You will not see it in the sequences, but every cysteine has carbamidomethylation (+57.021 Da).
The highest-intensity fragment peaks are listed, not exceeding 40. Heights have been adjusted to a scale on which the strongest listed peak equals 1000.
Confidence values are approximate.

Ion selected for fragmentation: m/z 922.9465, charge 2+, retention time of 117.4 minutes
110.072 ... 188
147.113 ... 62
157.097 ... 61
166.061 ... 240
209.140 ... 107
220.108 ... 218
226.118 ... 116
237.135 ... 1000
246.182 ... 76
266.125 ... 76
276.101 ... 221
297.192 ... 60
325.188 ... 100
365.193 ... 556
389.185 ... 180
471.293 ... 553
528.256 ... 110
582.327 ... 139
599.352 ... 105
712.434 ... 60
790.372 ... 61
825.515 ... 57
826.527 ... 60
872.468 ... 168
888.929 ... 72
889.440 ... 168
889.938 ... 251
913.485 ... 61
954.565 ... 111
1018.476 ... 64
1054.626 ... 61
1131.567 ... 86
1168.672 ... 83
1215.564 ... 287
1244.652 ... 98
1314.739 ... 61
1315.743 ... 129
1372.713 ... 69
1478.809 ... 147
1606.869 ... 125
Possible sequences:
1. (+43.01)-TMLLQPGESLGSYSYR [40%]
Precursor neutral mass: 1843.878 Da
Peaks accounted for: 276.101 -> b_2, 389.185 -> b_3, 1215.564 -> y_11

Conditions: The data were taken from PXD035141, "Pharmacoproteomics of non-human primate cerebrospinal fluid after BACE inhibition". The sample material stems from Macaca mulatta. Conditions of this sample: material: cerebrospinal fluid. enzyme=trypsin. Fragmentation by HCD; spectra measured on Q Exactive.